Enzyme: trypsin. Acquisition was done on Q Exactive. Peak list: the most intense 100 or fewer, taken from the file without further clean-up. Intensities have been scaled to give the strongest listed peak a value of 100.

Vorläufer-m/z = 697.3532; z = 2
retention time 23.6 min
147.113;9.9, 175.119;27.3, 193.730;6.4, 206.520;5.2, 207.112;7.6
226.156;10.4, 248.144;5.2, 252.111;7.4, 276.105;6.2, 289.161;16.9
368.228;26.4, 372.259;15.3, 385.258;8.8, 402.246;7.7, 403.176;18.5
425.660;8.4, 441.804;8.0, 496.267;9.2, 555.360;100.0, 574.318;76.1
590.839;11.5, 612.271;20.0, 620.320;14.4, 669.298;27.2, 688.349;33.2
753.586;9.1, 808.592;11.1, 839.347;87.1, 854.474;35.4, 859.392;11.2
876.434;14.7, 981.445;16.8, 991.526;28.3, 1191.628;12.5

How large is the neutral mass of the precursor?
Neutral mass = 2 × (m/z − 1.00728) = 1392.692 Da.

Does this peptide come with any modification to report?
No modification to report.

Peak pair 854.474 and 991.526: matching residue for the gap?
Subtraction gives 137.052, which matches the residue mass of histidine (H) (137.059).

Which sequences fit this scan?
MDRHPSDGIPLR (prob. 99%)

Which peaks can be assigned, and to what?
175.12 y1 | 368.23 y3-NH3 | 385.26 y3 | 403.18 b3 | 496.27 y9²⁺ | 555.36 y5 | 574.32 y10²⁺ | 688.35 prec-H2O²⁺ | 839.35 b7 | 854.47 y8 | 991.53 y9

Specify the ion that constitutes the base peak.
For m/z 555.360, the assignment is y5: the last 5 residues (GIPLR), charge 1+.